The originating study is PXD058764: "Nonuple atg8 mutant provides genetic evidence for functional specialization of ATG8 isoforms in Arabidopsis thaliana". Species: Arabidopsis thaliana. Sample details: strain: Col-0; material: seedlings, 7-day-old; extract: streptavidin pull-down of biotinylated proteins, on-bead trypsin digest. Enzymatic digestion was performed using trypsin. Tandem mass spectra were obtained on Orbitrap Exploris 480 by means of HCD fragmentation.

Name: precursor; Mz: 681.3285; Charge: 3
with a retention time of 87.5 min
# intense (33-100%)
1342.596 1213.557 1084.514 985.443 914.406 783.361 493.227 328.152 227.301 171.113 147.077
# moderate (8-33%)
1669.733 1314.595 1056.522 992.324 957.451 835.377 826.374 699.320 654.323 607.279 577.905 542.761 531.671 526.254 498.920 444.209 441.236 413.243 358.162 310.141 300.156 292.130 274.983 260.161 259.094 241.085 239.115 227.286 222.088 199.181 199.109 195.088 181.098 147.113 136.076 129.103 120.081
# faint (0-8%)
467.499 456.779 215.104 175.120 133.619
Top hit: VDRPADEMAVEEPTEIIGA (confidence 99%)
Modified residues: none
Chemical formula: C86H140N22O33S
Precursor error: -1.8 ppm
Share of listed intensity explained: 76%
Cleavages seen: 11 of 18
Peak labels:
m/z 1342.596: b12
m/z 985.443: b9
m/z 147.077: y2
m/z 1084.514: b10
m/z 783.361: b7
m/z 914.406: b8
m/z 493.227: b9^2
m/z 328.152: EPT internal
m/z 1213.557: b11
m/z 171.113: AV internal
m/z 310.141: EPT-H2O internal
m/z 441.236: PTEI internal
m/z 260.161: y3
m/z 654.323: b6
m/z 957.451: a9
m/z 259.094: EE internal
m/z 542.761: b10^2
m/z 181.098: PT-H2O internal
m/z 199.109: PT internal
m/z 1669.733: b15
m/z 607.279: b11^2
m/z 835.377: b15^2
m/z 241.085: EE-H2O internal
m/z 413.243: EIIG internal
m/z 300.156: AVE internal
m/z 358.162: VEE internal
m/z 826.374: b15-H2O^2
m/z 1056.522: a10
m/z 215.104: b2